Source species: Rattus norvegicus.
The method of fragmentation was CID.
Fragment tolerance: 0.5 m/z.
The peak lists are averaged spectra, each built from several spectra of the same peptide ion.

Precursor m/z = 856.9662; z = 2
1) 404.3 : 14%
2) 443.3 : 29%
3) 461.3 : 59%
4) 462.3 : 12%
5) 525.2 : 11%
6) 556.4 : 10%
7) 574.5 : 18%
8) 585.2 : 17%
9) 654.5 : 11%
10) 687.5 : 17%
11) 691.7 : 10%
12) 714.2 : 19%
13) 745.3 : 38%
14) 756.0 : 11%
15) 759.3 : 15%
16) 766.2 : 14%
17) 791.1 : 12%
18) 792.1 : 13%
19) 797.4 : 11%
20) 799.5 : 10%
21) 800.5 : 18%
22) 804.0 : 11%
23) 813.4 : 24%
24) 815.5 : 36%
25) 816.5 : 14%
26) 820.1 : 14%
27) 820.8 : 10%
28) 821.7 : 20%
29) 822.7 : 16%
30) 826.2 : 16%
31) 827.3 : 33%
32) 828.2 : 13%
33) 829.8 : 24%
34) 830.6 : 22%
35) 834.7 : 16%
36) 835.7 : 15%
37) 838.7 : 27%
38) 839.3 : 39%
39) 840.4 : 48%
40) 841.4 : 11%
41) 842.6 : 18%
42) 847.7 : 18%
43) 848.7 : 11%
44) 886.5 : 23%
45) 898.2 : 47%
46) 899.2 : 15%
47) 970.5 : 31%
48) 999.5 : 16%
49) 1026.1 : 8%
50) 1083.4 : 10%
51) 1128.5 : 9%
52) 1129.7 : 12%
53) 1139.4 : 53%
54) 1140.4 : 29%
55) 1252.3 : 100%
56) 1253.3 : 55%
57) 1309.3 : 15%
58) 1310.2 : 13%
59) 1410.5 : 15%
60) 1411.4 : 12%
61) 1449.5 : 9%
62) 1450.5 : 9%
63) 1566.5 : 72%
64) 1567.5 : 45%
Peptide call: C[Pyro-carbamidomethyl]ISQLELAQLIGTGVK
Estimated confidence: 99%
Residues whose order the peaks leave open: C1-L5, G14-V15
Assignments:
1) 404.3 : 14% "y(4)+"
2) 443.3 : 29% "?"
3) 461.3 : 59% "y(5)+"
4) 462.3 : 12% "y(5)+ iso1"
5) 525.2 : 11% "?"
6) 556.4 : 10% "?"
7) 574.5 : 18% "y(6)+"
8) 585.2 : 17% "b(5)+"
9) 654.5 : 11% "?"
10) 687.5 : 17% "y(7)+"
11) 691.7 : 10% "?"
12) 714.2 : 19% "b(6)+"
13) 745.3 : 38% "?"
14) 756.0 : 11% "?"
15) 759.3 : 15% "?"
16) 766.2 : 14% "?"
17) 791.1 : 12% "?"
18) 792.1 : 13% "?"
19) 797.4 : 11% "y(8)-H2O+"
20) 799.5 : 10% "?"
21) 800.5 : 18% "?"
22) 804.0 : 11% "?"
23) 813.4 : 24% "?"
24) 815.5 : 36% "y(8)+"
25) 816.5 : 14% "y(8)+ iso1"
26) 820.1 : 14% "?"
27) 820.8 : 10% "?"
28) 821.7 : 20% "?"
29) 822.7 : 16% "?"
30) 826.2 : 16% "?"
31) 827.3 : 33% "b(7)+"
32) 828.2 : 13% "b(7)+ iso1"
33) 829.8 : 24% "?"
34) 830.6 : 22% "?"
35) 834.7 : 16% "?"
36) 835.7 : 15% "?"
37) 838.7 : 27% "?"
38) 839.3 : 39% "?"
39) 840.4 : 48% "?"
40) 841.4 : 11% "?"
41) 842.6 : 18% "?"
42) 847.7 : 18% "precursor-H2O++"
43) 848.7 : 11% "?"
44) 886.5 : 23% "y(9)+"
45) 898.2 : 47% "b(8)+"
46) 899.2 : 15% "b(8)+ iso1"
47) 970.5 : 31% "?"
48) 999.5 : 16% "y(10)+"
49) 1026.1 : 8% "?"
50) 1083.4 : 10% "?"
51) 1128.5 : 9% "y(11)+"
52) 1129.7 : 12% "?"
53) 1139.4 : 53% "b(10)+"
54) 1140.4 : 29% "b(10)+ iso1"
55) 1252.3 : 100% "?"
56) 1253.3 : 55% "?"
57) 1309.3 : 15% "?"
58) 1310.2 : 13% "?"
59) 1410.5 : 15% "b(13)+"
60) 1411.4 : 12% "b(13)+ iso1"
61) 1449.5 : 9% "b(14)-H2O+"
62) 1450.5 : 9% "?"
63) 1566.5 : 72% "b(15)+"
64) 1567.5 : 45% "b(15)+ iso1"